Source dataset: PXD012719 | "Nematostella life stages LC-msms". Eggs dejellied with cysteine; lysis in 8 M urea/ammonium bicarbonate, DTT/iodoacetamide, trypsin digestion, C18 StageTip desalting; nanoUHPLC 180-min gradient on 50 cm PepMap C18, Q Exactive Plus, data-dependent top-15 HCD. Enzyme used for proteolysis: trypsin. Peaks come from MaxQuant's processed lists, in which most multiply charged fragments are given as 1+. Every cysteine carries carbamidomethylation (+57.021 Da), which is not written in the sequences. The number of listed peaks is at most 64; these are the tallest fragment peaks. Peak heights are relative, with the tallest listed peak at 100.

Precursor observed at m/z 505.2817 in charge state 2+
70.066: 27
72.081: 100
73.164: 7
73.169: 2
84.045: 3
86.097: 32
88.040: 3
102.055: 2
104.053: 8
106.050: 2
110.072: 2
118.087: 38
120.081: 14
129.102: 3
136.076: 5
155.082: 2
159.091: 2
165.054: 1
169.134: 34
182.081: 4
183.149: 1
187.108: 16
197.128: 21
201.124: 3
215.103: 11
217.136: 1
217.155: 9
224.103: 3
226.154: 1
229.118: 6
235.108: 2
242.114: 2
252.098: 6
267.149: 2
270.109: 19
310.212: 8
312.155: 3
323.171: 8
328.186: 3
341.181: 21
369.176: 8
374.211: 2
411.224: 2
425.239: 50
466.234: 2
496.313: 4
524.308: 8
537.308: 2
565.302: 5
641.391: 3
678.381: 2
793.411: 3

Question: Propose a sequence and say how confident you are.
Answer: DGPVPVIDVV - 99%

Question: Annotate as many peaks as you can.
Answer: 70.066 -> immonium P; 72.081 -> immonium V; 86.097 -> immonium L/I; 88.040 -> a1; 118.087 -> y1; 155.082 -> internal-GP; 169.134 -> internal-PV-28; 187.108 -> internal-DV-28; 197.128 -> internal-PV; 201.124 -> internal-ID-28; 215.103 -> internal-DV; 217.155 -> y2; 229.118 -> internal-ID; 242.114 -> a3; 252.098 -> b3-18; 270.109 -> b3; 310.212 -> internal-PVI; 328.186 -> internal-VID; 341.181 -> a4; 369.176 -> b4; 425.239 -> internal-PVID; 466.234 -> b5; 524.308 -> internal-PVIDV; 537.308 -> a6; 565.302 -> b6; 641.391 -> y6; 678.381 -> b7; 793.411 -> b8

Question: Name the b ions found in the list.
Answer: b3, b4, b5, b6, b7 and b8.